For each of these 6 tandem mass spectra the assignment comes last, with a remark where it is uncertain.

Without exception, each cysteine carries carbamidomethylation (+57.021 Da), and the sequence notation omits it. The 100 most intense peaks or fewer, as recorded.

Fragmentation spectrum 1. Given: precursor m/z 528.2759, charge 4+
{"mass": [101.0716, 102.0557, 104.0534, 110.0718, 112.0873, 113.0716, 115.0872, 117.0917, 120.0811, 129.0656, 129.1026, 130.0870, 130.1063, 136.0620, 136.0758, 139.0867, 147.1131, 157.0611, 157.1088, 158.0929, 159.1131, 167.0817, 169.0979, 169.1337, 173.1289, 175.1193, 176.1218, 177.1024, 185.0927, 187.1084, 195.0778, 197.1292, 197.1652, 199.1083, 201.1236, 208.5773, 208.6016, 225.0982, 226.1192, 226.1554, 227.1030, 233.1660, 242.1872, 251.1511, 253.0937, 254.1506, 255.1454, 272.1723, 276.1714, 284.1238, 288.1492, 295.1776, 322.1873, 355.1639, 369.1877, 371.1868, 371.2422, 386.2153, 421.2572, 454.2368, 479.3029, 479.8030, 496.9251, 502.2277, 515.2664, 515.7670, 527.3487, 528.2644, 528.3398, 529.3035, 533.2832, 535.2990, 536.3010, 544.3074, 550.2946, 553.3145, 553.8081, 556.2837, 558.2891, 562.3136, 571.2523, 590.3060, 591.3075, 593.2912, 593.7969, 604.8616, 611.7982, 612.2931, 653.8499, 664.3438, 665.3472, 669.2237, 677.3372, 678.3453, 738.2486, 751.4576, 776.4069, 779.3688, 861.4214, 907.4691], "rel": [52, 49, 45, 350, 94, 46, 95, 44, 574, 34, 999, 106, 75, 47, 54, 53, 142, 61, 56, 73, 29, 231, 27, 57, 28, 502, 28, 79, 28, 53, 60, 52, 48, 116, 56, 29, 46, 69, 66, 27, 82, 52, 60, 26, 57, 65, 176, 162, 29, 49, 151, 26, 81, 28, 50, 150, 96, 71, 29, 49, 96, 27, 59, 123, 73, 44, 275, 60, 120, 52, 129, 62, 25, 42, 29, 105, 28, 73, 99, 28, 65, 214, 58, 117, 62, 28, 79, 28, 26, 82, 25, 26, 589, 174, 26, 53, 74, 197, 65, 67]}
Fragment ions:
ion	m/z
y1 +R	175.1193
y2 +P	272.1723
y3 +N	386.2153
y4 +F	533.2832
y5 +G	590.3060
y6 +S	677.3372
y7 +V	776.4069
b2 +KL	242.1872
y1-H2O	157.1088
y1-NH3	158.0929
y2-NH3	255.1454
y3-NH3	369.1877
b6-H2O^2	276.1714
b8-H3PO4	751.4576
b10-H2O^2	515.2664
b12-H3PO4^2	562.3136
imm. R-NH3	112.0873
imm. F	120.0811
y1 isotope	176.1218
b10-H2O^2 isotope	515.7670
y5 isotope	591.3075
y6 isotope	678.3453
First choice: KLGGGRIS[Phospho]PTSSIVSGFNPR
Chance of being right: 0.75
Runners-up: KLGGGRISPTS[Phospho]SIVSGFNPR (prob. 0.05); KLGGGRISPT[Phospho]SSIVSGFNPR (prob. 0.05); KLGGGRISPTSS[Phospho]IVSGFNPR (prob. 0.05)
The peaks do not settle the modification site.

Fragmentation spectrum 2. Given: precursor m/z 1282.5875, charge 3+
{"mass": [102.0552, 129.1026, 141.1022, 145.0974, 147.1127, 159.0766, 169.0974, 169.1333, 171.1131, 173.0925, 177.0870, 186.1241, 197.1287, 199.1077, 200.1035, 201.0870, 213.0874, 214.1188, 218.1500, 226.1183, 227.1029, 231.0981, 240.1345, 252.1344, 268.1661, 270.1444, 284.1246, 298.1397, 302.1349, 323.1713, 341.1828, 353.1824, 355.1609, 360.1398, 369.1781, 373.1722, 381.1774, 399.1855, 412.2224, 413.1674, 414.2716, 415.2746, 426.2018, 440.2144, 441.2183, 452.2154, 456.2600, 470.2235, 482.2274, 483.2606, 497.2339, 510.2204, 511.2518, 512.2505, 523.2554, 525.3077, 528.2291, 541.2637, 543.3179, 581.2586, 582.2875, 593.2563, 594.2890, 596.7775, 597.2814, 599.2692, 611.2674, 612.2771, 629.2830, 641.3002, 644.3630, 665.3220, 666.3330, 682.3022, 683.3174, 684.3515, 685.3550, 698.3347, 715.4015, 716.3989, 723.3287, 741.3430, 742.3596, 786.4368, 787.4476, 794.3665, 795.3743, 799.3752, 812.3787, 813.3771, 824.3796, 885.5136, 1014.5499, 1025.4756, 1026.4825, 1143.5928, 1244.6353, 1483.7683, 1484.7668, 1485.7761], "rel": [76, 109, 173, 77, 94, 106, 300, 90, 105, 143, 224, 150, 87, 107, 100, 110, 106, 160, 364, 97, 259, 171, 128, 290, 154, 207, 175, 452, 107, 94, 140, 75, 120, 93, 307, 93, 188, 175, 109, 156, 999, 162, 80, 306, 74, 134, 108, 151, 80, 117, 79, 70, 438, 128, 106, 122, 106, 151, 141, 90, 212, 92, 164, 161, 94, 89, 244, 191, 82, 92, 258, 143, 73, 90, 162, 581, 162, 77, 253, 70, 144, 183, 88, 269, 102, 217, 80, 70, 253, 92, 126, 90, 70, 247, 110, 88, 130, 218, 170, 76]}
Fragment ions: no ion series assigned
First choice: not identified

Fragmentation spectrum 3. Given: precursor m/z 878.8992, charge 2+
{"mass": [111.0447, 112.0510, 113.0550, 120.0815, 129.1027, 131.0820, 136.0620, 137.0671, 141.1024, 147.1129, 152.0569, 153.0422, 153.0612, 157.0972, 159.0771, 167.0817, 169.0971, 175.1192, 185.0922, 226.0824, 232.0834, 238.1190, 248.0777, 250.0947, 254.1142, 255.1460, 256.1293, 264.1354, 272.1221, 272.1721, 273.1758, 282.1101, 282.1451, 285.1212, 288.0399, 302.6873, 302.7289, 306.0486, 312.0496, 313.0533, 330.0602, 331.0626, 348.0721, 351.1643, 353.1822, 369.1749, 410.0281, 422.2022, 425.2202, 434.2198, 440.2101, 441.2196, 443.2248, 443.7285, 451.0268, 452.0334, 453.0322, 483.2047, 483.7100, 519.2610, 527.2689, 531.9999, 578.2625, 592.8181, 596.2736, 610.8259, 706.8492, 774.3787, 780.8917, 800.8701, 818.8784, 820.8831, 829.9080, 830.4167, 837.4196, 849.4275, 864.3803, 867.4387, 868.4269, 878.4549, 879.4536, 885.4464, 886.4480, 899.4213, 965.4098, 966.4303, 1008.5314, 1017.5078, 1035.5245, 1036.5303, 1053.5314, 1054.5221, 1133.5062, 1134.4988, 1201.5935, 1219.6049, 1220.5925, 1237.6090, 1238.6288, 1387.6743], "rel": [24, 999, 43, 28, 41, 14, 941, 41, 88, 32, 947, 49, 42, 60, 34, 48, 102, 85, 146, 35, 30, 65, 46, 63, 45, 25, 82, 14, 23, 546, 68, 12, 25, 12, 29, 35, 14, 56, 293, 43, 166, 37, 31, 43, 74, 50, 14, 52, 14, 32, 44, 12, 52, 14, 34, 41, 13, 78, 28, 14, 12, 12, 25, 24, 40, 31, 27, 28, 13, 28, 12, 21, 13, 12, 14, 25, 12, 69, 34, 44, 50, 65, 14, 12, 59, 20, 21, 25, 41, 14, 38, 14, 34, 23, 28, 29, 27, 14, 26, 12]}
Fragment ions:
ion	m/z
y1 +R	175.1192
y2 +P	272.1721
y9	965.4098
y9^2	483.2047
y11 +PA	1133.5062
b2 +AP	169.0971
b3 +S	256.1293
b4 +P	353.1822
b5 +S	440.2101
y2-NH3	255.1460
y9-H3PO4	867.4387
y9-H3PO4^2	434.2198
y11-H3PO4	1035.5245
y13-H3PO4	1219.6049
b3-H2O	238.1190
b5-H2O	422.2022
b6-H2O	519.2610
b9-H2O	774.3787
a2	141.1024
prec-H3PO4^2	829.9080
int. SPS-H2O	254.1142
int. PSP-H2O	264.1354
int. SPS	272.1221
int. PSP	282.1451
int. PSPS	369.1749
y2 isotope	273.1758
b5 isotope	441.2196
y9^2 isotope	483.7100
prec-H3PO4^2 isotope	830.4167
y11-H3PO4 isotope	1036.5303
y11 isotope	1134.4988
y13-H3PO4 isotope	1220.5925
First choice: APSPSPSPAPPSGSST[Phospho]PR
Chance of being right: 0.75
Runners-up: APSPSPSPAPPS[Phospho]GSSTPR (prob. 0.05); APSPSPSPAPPSGS[Phospho]STPR (prob. 0.05)
The peaks do not settle the modification site.

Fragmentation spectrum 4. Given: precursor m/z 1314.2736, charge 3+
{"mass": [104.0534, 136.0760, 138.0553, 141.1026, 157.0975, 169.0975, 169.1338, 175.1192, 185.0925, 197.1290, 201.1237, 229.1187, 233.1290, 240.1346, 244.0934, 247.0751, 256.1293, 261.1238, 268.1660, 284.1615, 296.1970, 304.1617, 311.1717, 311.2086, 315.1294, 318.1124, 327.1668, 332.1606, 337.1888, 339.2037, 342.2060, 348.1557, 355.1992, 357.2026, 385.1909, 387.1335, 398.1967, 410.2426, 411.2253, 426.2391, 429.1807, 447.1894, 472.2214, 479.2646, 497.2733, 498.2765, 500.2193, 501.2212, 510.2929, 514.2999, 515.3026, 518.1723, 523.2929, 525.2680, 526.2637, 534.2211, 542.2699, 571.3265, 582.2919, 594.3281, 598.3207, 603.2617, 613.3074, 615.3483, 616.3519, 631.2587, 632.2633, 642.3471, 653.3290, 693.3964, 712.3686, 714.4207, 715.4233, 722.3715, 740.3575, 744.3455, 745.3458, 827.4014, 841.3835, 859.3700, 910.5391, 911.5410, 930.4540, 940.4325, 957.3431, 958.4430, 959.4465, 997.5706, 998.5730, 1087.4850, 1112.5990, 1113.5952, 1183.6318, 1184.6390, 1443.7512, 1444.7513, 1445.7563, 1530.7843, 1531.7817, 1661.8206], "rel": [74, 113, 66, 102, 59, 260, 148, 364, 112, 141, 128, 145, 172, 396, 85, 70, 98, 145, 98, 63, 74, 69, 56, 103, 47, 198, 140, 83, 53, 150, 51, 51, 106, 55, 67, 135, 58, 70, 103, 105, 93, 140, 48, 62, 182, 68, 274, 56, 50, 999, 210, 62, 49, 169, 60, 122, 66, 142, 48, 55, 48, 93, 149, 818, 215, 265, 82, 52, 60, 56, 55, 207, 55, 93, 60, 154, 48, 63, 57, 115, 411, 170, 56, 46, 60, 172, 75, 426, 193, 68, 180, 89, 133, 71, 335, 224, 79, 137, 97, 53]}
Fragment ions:
ion	m/z
y1 +R	175.1192
y2 +E	304.1617
y4 +PL	514.2999
y5 +T	615.3483
y6 +V	714.4207
y8 +PV	910.5391
y9 +S	997.5706
y10 +D	1112.5990
y11 +A	1183.6318
y13 +PY	1443.7512
y14 +S	1530.7843
y15 +M	1661.8206
b2 +MD	247.0751
b3 +A	318.1124
b8	957.3431
y4-NH3	497.2733
y5-NH3	598.3207
b5-H3PO4	518.1723
b6-H3PO4	631.2587
b7-H3PO4	744.3455
b8-H3PO4	859.3700
b9-H3PO4	958.4430
b10-H3PO4	1087.4850
int. PA-CO	141.1026
int. SP-CO	157.0975
int. PA	169.0975
int. PV-CO	169.1338
int. SP	185.0925
int. PV	197.1290
int. VT	201.1237
int. LD	229.1187
int. PY-CO	233.1290
int. PAA	240.1346
int. ADG	244.0934
int. ASP	256.1293
int. PY	261.1238
int. PVA	268.1660
int. SPV	284.1615
int. PVV	296.1970
int. ADGA	315.1294
int. ASPA	327.1668
int. PYA	332.1606
int. PAAV	339.2037
int. ILD	342.2060
int. SPY	348.1557
int. SPVA	355.1992
int. PAAVA	410.2426
int. PYAD	447.1894
int. PVASPA	523.2929
int. PAAVAD	525.2680
int. PYADS	534.2211
imm. M	104.0534
imm. Y	136.0760
y4-NH3 isotope	498.2765
y4 isotope	515.3026
int. PAAVAD isotope	526.2637
y5 isotope	616.3519
b6-H3PO4 isotope	632.2633
y6 isotope	715.4233
b7-H3PO4 isotope	745.3458
y8 isotope	911.5410
b9-H3PO4 isotope	959.4465
y9 isotope	998.5730
y10 isotope	1113.5952
y11 isotope	1184.6390
y13 isotope	1444.7513
y13 2nd isotope	1445.7563
y14 isotope	1531.7817
First choice: MDAMS[Phospho]ILDVESPVASPAAVADGAMSPYADSPVVTPLER selected as M+1
Chance of being right: 0.95

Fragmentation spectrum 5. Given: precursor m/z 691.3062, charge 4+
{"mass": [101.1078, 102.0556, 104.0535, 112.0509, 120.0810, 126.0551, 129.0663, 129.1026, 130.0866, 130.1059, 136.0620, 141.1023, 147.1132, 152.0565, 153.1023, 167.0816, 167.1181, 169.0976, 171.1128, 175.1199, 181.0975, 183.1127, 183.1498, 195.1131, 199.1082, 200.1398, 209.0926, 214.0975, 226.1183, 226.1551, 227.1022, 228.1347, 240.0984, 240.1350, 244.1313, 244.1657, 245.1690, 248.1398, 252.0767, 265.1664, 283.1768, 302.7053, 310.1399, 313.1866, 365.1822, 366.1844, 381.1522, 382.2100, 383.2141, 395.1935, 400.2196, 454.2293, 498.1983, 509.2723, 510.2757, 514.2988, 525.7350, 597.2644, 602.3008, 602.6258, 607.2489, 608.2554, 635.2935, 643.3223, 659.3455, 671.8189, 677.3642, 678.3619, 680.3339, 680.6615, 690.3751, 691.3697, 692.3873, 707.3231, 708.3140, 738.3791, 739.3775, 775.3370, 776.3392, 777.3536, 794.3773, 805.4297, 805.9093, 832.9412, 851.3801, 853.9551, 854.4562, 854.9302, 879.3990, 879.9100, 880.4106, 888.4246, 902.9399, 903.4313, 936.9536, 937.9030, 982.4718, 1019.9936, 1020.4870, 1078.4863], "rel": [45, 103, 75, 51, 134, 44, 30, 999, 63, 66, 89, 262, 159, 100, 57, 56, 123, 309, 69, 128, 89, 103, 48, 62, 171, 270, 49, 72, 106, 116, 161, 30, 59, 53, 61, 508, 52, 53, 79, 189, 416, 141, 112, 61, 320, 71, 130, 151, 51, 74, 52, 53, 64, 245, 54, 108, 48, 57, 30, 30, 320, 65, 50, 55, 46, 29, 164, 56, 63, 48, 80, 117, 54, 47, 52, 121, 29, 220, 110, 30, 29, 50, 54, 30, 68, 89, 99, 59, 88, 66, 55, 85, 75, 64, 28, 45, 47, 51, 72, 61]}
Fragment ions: no ion series assigned
First choice: unassigned

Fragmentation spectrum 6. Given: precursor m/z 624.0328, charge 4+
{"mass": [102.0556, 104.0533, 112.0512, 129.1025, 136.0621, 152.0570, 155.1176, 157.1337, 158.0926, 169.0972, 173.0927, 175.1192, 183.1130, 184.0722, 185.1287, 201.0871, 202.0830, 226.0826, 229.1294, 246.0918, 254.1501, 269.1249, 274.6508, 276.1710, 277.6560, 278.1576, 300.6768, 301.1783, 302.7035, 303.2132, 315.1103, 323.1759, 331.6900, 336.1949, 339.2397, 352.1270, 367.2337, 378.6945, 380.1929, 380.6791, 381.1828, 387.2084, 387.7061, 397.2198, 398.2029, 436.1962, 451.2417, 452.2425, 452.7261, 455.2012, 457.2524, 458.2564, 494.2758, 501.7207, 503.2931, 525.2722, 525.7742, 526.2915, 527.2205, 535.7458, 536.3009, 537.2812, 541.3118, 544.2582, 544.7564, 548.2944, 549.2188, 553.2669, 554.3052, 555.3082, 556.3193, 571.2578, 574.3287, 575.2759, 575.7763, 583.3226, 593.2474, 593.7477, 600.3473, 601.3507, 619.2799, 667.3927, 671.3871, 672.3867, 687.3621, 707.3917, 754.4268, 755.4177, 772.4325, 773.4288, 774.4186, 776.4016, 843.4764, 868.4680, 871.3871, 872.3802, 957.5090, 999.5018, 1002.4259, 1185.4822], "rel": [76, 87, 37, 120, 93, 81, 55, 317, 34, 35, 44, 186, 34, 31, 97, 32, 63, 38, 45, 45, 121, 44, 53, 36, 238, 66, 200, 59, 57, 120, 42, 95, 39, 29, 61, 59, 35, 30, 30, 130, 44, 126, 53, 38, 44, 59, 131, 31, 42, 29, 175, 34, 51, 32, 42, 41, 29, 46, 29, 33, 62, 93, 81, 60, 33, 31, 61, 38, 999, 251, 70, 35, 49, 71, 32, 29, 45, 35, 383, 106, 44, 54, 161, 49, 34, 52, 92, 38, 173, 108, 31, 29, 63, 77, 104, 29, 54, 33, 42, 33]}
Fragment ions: no ion series assigned
First choice: none found

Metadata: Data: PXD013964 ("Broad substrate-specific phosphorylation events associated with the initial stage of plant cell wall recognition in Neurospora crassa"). Sampled organism(s): Neurospora crassa. Spectrometer: Q Exactive.